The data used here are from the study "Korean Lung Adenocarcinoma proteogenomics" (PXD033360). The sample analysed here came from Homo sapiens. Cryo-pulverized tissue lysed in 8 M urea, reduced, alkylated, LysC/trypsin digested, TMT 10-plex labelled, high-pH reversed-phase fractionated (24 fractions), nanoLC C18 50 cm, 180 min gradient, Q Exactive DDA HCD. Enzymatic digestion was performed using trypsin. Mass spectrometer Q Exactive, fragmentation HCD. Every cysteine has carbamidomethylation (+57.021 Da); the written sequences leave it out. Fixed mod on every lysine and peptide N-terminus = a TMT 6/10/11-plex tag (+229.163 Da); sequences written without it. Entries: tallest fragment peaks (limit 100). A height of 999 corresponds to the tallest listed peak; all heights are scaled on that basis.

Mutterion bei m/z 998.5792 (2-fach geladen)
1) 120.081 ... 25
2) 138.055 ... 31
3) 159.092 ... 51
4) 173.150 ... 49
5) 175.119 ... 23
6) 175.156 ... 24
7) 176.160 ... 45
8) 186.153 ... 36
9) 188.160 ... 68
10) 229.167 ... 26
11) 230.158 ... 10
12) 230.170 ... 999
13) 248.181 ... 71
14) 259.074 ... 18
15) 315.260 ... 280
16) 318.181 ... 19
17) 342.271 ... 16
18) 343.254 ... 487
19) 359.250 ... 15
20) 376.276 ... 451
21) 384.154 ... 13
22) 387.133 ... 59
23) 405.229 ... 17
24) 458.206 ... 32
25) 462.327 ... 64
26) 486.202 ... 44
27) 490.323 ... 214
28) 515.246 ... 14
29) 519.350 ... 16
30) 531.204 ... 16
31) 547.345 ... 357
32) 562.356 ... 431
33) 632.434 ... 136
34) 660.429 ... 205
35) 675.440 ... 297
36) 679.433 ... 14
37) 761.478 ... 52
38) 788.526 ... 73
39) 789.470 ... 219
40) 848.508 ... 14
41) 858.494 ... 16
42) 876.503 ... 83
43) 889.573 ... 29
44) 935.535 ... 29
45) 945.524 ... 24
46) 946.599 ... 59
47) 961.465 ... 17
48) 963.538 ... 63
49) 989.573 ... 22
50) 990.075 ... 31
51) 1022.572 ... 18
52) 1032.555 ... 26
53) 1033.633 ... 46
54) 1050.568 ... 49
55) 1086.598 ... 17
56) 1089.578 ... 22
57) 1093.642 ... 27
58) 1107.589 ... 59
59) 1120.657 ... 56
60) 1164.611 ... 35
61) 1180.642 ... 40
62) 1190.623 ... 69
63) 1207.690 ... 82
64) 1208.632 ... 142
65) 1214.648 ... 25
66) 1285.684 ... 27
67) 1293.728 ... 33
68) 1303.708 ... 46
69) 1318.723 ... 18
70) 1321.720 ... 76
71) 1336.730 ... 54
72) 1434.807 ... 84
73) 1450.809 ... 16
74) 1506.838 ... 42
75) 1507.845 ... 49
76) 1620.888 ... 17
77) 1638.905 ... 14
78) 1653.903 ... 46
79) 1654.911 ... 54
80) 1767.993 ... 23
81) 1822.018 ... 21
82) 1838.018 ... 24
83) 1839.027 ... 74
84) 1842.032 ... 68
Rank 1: LFGIESSSGTILWK (very high)
Precursor mass error: -0.4 ppm
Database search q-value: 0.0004
From protein: ER membrane protein complex subunit 1 (EMC1, Q8N766)
Protein positions: 545-558
Observed mass: 1995.144 Da
Residues whose order the peaks leave open: none
Matched peaks: 376.276 (y1) | 562.356 (y2) | 675.440 (y3) | 788.526 (y4) | 889.573 (y5) | 946.599 (y6) | 1033.633 (y7) | 1120.657 (y8) | 1207.690 (y9) | 1336.730 (y10) | 1506.838 (y12) | 1653.903 (y13) | 343.254 (b1) | 490.323 (b2) | 547.345 (b3) | 660.429 (b4) | 789.470 (b5) | 876.503 (b6) | 963.538 (b7) | 1050.568 (b8) | 1107.589 (b9) | 1208.632 (b10) | 1321.720 (b11) | 1434.807 (b12) | 1620.888 (b13) | 359.250 (y1-NH3) | 1318.723 (y10-H2O) | 858.494 (b6-H2O) | 945.524 (b7-H2O) | 1032.555 (b8-H2O) | 1089.578 (b9-H2O) | 1190.623 (b10-H2O) | 1303.708 (b11-H2O) | 315.260 (a1) | 462.327 (a2) | 519.350 (a3) | 632.434 (a4) | 761.478 (a5) | 848.508 (a6) | 935.535 (a7) | 1022.572 (a8) | 1180.642 (a10) | 1293.728 (a11) | 989.573 (precursor-H2O++) | 990.075 (precursor-NH3++) | 318.181 (internal-FGI) | 120.081 (immonium F) | 159.092 (immonium W) | 230.170 (cleaved tag) | 1507.845 (y12 iso1) | 1654.911 (y13 iso1)